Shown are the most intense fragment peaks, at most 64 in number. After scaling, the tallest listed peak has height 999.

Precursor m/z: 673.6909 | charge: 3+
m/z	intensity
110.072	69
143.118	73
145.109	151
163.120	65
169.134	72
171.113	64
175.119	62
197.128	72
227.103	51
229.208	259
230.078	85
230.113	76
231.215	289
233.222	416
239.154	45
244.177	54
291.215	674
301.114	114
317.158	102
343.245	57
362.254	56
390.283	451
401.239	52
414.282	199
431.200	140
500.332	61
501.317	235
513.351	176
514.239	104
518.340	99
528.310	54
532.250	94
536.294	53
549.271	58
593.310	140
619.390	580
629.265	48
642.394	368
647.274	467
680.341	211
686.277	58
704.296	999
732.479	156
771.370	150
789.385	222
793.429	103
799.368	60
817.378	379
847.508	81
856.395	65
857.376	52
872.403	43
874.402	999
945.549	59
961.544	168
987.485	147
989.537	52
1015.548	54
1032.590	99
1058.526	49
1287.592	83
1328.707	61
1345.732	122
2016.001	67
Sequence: [iTRAQ4plex]-GDNTDGIGLANDITQVK[iTRAQ4plex], confident
PTMs: an iTRAQ 4-plex tag on the N-terminus and an iTRAQ 4-plex tag on K17
Molecular formula: C79[13C]6H143N23[15N]2O31
Error: -0.7 ppm
Share of listed intensity explained: 67%
Cleavages seen: 15 of 16
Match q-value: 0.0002
Precursor neutral mass: 2018.051 Da
Matched peaks: internal GI-CO 143.118 | cleaved tag 145.109 | internal GI 171.113 | internal DN 230.078 | internal TQ 230.113 | y1 291.215 | internal AND 301.114 | b2 317.158 | y2 390.283 | b3 431.200 | y3-H2O 500.332 | y3-NH3 501.317 | b4-H2O 514.239 | y3 518.340 | b4 532.250 | y4 619.390 | b5-H2O 629.265 | b5 647.274 | b6 704.296 | y5 732.479 | a7 789.385 | b7-H2O 799.368 | b7 817.378 | y6 847.508 | b8-H2O 856.395 | b8-NH3 857.376 | b8 874.402 | y7 961.544 | b9 987.485 | y8-NH3 1015.548 | y8 1032.590 | b10 1058.526 | b12 1287.592

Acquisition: Species: Neisseria gonorrhoeae. Experimental condition: material: cells; medium: GC agar; time: 20 h growth; extract: whole-cell lysate, tryptic peptides; itraq channels: reference strain ATCC 49226 (114) and three cephalosporin-resistant clinical isolates (115, 116, 117). Proteolysis: trypsin. Measured on Q Exactive.